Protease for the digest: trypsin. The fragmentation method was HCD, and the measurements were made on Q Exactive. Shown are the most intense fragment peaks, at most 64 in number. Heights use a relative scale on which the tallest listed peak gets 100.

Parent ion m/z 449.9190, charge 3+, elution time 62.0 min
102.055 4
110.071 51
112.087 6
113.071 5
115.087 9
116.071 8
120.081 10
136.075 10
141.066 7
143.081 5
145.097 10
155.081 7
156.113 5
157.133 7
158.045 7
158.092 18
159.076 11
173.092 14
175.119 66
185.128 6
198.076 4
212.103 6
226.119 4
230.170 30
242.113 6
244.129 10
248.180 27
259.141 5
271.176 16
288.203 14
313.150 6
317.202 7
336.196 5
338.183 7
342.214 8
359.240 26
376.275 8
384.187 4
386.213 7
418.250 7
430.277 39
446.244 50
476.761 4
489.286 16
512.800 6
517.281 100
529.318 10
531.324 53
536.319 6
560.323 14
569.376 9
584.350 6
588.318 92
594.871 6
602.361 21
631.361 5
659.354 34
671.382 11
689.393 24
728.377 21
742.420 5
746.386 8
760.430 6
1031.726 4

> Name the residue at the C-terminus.
R (arginine).

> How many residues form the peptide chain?
Residue count: 12.

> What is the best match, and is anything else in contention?
(+229.16)-SEAAASATAALR
Est. probability: 99%

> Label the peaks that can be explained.
517.281 → b3
588.318 → b4
175.119 → y1
531.324 → y5
446.244 → b2
430.277 → y4
659.354 → b5
230.170 → whole tag
359.240 → y3
689.393 → y7
602.361 → y6
728.377 → b6-H2O
158.092 → y1-NH3
271.176 → y2-NH3
489.286 → a3
560.323 → a4
288.203 → y2
173.092 → internal AT
671.382 → y7-H2O
159.076 → internal AS
244.129 → internal ATA
145.097 → internal AT-CO
115.087 → internal AA-CO
342.214 → y3-NH3
746.386 → b6
418.250 → a2
141.066 → internal AS-H2O
317.202 → b1
157.133 → internal AL-CO
155.081 → internal AT-H2O
584.350 → y6-H2O
185.128 → internal AL
112.087 → immonium R-NH3
760.430 → y8
631.361 → a5
143.081 → internal AA
336.196 → y7-H2O^2
742.420 → y8-H2O
102.055 → immonium E
226.119 → internal ATA-H2O

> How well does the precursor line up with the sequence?
The expected m/z is 449.9192, making the error -0.4 ppm.